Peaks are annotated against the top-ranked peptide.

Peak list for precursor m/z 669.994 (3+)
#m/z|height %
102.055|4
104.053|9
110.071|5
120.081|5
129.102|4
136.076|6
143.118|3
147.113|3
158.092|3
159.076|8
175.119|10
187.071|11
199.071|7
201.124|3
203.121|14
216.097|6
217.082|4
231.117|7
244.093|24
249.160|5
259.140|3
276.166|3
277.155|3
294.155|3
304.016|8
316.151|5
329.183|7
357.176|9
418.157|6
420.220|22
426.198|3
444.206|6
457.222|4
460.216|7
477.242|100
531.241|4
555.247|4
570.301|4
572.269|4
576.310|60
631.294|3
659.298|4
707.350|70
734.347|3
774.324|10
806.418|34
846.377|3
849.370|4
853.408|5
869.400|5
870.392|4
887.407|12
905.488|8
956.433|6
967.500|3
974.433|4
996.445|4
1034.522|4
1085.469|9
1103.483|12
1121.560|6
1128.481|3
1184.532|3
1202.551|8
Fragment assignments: 102.06 = imm. E; 104.05 = imm. M; 158.09 = y1-NH3; 159.08 = a2; 175.12 = y1; 187.07 = b2; 199.07 = SE-H2O internal; 201.12 = LS internal; 203.12 = VM-CO internal; 216.10 = a3; 217.08 = SE internal; 231.12 = VM internal; 244.09 = b3; 259.14 = y2-NH3; 276.17 = y2; 316.15 = SDI internal; 329.18 = a4; 357.18 = b4; 418.16 = SQSD internal; 420.22 = y4; 426.20 = b5-H2O; 444.21 = b5; 460.22 = y5-NH3; 477.24 = y5; 572.27 = b6; 576.31 = y6; 659.30 = b7; 707.35 = y7; 774.32 = b8; 806.42 = y8; 869.40 = b9-H2O; 887.41 = b9; 905.49 = y9; 956.43 = b10-H2O; 974.43 = b10; 1034.52 = y10; 1085.47 = b11-H2O; 1103.48 = b11; 1121.56 = y11; 1184.53 = b12-H2O; 1202.55 = b12
Sequence: DAGLSQSDISEVVMVGGSTR (prob. 0.99)
Modifications: none; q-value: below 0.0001; Species: Helicobacter cinaedi; Precursor neutral mass: 2006.960 Da; Stretches of unproven order: D1-A2, G17-S18

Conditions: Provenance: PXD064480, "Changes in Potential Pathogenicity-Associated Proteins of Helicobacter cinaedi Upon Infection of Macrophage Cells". Sampled organism(s): Helicobacter cinaedi CCUG 18818 = ATCC BAA-847. Experimental condition: strain: ATCC BAA-847. Enzymatic digestion was performed using trypsin. For these measurements the instrument was Q Exactive HF.